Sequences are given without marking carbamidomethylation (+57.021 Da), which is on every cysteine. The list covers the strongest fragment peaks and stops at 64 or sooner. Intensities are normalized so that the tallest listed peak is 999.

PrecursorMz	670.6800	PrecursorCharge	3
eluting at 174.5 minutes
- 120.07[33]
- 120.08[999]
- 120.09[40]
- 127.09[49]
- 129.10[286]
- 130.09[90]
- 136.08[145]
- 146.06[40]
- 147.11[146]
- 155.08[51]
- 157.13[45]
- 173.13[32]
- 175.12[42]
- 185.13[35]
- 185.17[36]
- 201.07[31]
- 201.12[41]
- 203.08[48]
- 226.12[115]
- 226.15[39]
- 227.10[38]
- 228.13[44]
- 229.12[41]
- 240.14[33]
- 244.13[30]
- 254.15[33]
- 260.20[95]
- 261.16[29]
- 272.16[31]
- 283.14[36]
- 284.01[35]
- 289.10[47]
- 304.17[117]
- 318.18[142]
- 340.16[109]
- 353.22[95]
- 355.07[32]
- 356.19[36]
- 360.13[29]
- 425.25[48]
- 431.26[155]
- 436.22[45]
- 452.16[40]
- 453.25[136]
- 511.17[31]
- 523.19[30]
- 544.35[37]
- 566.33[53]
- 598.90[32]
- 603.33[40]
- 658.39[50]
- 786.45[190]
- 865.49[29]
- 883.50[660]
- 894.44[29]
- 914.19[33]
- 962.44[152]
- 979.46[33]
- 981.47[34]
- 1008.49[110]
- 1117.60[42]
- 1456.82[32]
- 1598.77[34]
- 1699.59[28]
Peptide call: LGTVYCQASFPGANIIGNK (0.99)
Mods: only the fixed ones
Chemical formula: C89H140N24O27S
Backbone bonds with an ion: 10 of 18
From protein: Glucocorticoid receptor (NR3C1, P04150)
Organism: Homo sapiens
Precursor neutral mass: 2009.018 Da
Stretches of unproven order: L1-T3, V4-A8, S9-F10, G12-A13
Peak identities: 120.08 = immonium F; 127.09 = internal PG-CO; 129.10 = y1-H2O+; 130.09 = y1-NH3+; 136.08 = immonium Y; 147.11 = y1+; 155.08 = internal PG; 173.13 = internal TV-CO; 201.12 = internal TV; 226.12 = internal PGA; 228.13 = internal NI; 244.13 = y2-NH3+; 254.15 = b3-H2O+; 261.16 = y2+; 272.16 = b3+; 289.10 = internal CQ; 318.18 = y3+; 340.16 = internal PGAN; 353.22 = b4-H2O+; 356.19 = internal GANI; 360.13 = internal CQA; 431.26 = y4+; 452.16 = internal YCQ; 453.25 = internal PGANI; 523.19 = internal YCQA; 544.35 = y5+; 566.33 = internal PGANII; 658.39 = y6+; 786.45 = y8+; 883.50 = y9+; 962.44 = b9-H2O+; 1117.60 = y11+

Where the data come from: Biological source: Homo sapiens. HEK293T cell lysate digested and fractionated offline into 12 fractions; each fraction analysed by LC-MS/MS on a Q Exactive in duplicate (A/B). The sample: strain: HEK293T; material: cells; method: Q Exactive, data-dependent MS/MS. Protein cleavage by trypsin. Spectra were acquired by HCD fragmentation.